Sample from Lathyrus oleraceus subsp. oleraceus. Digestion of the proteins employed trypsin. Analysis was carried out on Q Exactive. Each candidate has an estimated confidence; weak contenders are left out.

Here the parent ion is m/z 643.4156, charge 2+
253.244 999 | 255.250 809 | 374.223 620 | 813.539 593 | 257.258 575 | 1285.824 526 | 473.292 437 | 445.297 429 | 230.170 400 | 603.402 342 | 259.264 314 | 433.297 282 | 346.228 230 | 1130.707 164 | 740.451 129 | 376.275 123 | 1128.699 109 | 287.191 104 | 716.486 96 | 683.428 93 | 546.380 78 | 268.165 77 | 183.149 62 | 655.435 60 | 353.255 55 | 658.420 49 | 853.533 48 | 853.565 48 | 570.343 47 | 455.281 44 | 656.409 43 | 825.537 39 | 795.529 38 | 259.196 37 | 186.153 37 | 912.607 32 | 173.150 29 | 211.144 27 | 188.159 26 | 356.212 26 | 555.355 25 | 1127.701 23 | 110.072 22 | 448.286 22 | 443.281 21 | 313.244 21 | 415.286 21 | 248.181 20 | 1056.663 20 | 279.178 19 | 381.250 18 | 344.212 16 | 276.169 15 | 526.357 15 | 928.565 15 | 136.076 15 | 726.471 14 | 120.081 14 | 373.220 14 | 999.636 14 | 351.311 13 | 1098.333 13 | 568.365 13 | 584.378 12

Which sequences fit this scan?
[TMT6plex]-GSVPIGIGK[TMT6plex] (confidence 0.99)

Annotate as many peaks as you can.
internal PI-CO	183.15
internal PI	211.14
cleaved tag	230.17
a(1)	259.20
internal PIG	268.17
b(1)	287.19
a(2)	346.23
b(2)-H2O	356.21
b(2)	374.22
y(1)	376.28
internal PIGI	381.25
y(2)-H2O	415.29
y(2)	433.30
a(3)	445.30
b(3)-H2O	455.28
b(3)	473.29
y(3)	546.38
b(4)	570.34
y(4)	603.40
a(5)	655.44
b(5)	683.43
y(5)	716.49
b(6)	740.45
y(6)	813.54
a(7)	825.54
b(7)	853.53
y(7)	912.61
y(8)	999.64
p	1285.82